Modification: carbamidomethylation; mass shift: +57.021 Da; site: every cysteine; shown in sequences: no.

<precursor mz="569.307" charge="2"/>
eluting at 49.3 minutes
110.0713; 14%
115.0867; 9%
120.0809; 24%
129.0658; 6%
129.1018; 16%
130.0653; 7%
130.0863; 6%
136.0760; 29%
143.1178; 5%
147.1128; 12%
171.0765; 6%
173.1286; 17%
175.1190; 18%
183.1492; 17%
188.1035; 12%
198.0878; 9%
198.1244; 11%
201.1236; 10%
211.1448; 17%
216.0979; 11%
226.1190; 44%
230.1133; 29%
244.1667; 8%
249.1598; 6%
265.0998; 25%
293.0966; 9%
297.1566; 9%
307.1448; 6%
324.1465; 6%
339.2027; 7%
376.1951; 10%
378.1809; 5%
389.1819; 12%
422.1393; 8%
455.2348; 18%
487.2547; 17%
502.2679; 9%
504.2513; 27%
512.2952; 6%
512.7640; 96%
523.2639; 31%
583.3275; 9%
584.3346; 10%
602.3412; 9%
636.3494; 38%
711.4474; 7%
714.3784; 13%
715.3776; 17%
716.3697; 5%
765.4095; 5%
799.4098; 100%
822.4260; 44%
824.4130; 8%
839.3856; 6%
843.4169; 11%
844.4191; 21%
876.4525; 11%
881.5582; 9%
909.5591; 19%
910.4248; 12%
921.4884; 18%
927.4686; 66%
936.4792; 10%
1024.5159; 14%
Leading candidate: LPQYIFNSR (prob. 0.99)
Mods: none | Monoisotopic mass: 1136.5978 Da | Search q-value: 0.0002 | Source protein: Eukaryotic translation initiation factor 5B (Eif5b, Q05D44) | Species: Mus musculus | Precursor neutral mass: 1136.599 Da | Termini: one end was not made by the enzyme
Peak labels: 120.0809 (imm. F), 136.0760 (imm. Y), 175.1190 (y1), 183.1492 (a2), 198.1244 (int PQ-CO), 211.1448 (b2), 226.1190 (int PQ), 339.2027 (b3), 376.1951 (y3), 389.1819 (int PQY), 455.2348 (y7-H2O(2+)), 502.2679 (b4), 504.2513 (y8-NH3(2+)), 512.7640 (y8(2+)), 523.2639 (y4), 636.3494 (y5), 799.4098 (y6), 876.4525 (b7), 927.4686 (y7), 1024.5159 (y8)

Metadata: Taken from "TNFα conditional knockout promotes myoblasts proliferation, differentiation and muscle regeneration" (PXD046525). Sample source (organism): Mus musculus. Recorded for this sample: material: primary myoblasts; genotype: floxed control (Tnf flox); time: 2 days differentiation; extract: cytoplasmic protein fraction. The digestion used trypsin. Fragmentation: HCD; instrument: Orbitrap Exploris 480.